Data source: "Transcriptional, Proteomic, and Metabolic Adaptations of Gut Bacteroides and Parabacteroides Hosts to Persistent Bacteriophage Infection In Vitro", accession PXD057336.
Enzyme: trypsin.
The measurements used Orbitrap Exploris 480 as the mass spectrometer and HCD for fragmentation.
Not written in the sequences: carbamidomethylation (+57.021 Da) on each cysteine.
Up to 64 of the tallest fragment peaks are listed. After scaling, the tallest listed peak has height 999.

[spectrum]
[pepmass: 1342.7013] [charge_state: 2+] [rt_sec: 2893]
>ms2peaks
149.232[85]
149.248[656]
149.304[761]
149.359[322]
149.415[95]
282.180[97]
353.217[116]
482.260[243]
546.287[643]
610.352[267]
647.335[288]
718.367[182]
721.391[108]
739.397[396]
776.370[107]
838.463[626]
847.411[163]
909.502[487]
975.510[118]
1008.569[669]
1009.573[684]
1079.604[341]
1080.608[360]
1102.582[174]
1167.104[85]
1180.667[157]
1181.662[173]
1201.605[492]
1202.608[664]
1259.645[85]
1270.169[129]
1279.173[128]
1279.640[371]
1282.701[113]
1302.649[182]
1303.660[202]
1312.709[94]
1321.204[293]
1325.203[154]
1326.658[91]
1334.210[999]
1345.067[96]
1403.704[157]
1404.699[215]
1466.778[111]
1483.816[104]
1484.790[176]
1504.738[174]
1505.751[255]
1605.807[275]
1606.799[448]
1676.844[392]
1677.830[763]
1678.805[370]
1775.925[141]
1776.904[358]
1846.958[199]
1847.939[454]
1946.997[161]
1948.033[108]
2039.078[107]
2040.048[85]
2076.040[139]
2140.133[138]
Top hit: APIAEKEVAVATTTTPEKAETPNSTK
How sure: 99%
Modified residues: none | Precursor mass error: -1.3 ppm | Explained intensity: 56% | Backbone bonds with an ion: 18 of 25 | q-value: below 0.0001 | Taxon: Bacteroides intestinalis | Stretches of unproven order: A1-I3, P16-E17, P22-K26
What each peak is: 282.18 -> b3, 353.22 -> b4, 482.26 -> b5, 546.29 -> y5, 610.35 -> b6, 647.34 -> y6, 721.39 -> b7-18, 739.40 -> b7, 776.37 -> y7, 838.46 -> b8, 847.41 -> y8, 909.50 -> b9, 975.51 -> y9, 1008.57 -> b10, 1009.57 -> b10 M+1, 1079.60 -> b11, 1080.61 -> b11 M+1, 1167.10 -> b23-17(2+), 1180.67 -> b12, 1181.66 -> b12 M+1, 1201.61 -> y11, 1202.61 -> y11 M+1, 1302.65 -> y12, 1303.66 -> y12 M+1, 1403.70 -> y13, 1404.70 -> y13 M+1, 1466.78 -> b15-17, 1483.82 -> b15, 1504.74 -> y14, 1505.75 -> y14 M+1, 1605.81 -> y15, 1606.80 -> y15 M+1, 1676.84 -> y16, 1846.96 -> y18